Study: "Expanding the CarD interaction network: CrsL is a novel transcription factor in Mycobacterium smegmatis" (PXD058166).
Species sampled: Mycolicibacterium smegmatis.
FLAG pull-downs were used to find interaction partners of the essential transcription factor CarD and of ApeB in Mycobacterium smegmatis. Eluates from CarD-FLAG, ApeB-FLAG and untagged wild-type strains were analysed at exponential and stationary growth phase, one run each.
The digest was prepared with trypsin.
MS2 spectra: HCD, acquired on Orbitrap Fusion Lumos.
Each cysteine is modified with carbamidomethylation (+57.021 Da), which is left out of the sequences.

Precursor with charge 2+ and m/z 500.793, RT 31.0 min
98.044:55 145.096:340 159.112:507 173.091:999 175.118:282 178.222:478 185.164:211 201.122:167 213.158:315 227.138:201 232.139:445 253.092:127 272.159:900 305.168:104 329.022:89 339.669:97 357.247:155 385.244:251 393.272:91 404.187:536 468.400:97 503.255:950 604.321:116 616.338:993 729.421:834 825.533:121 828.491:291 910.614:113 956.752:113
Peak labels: 175.118: y1 +R, 232.139: y2 +G, 404.187: y4 +GD, 503.255: y5 +V, 616.338: y6 +I, 729.421: y7 +L, 828.491: y8 +V, 173.091: b2 +TA, 272.159: b3 +V, 385.244: b4 +L, 145.096: a2, 357.247: a4, 185.164: VL-CO internal, 213.158: VL internal
ID: TAVLIVGDGR
Confidence in the match: 99%
Alternatives: -
Elemental formula: C43H77N13O14; Monoisotopic mass: 999.5713 Da; Explained intensity: 75%; Order not shown by the fragments: T1-A2, G7-D8